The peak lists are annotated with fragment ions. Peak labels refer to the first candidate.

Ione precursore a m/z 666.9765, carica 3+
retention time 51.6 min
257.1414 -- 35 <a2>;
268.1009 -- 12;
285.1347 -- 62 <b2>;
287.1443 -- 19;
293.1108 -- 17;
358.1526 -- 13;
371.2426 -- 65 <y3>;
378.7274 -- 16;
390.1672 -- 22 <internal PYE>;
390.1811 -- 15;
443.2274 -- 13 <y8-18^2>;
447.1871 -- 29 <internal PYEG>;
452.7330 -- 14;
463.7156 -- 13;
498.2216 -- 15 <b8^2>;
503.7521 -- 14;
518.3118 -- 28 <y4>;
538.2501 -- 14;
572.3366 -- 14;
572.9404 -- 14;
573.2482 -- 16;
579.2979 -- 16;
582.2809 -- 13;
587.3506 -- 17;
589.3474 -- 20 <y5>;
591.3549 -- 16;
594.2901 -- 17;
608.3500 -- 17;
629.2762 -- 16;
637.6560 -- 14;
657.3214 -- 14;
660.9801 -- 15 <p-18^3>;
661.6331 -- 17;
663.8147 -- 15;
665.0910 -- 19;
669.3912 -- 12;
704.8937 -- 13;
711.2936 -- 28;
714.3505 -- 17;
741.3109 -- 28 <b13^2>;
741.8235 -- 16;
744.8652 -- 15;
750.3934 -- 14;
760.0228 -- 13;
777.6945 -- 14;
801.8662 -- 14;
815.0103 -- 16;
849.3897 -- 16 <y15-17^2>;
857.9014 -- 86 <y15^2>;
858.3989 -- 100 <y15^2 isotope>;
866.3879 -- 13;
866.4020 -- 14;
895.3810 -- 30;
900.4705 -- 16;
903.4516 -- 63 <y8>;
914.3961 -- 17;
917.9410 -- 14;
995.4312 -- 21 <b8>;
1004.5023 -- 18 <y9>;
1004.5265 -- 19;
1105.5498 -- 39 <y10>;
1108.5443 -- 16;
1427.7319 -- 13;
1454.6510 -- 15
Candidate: FHPYEGYTTAT[Dehydrated]C[Carbamidomethyl]AFPVR
Estimated confidence: probable, 85%
Modifications: dehydration on T11 and carbamidomethylation on C12
Monoisotopic mass: 1997.9094 Da
Precursor error: -0.9 ppm
Bonds covered: 7 of 16
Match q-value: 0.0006
Order not fixed by the main ion series: F1-H2, P3-Y7, A10-C12, P15-R17

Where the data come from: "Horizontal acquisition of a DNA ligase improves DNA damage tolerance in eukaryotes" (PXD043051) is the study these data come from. Sample source (organism): Adineta vaga. The sample: material: whole animal soluble protein extract. The proteins were cleaved with trypsin. Recorded on timsTOF Pro.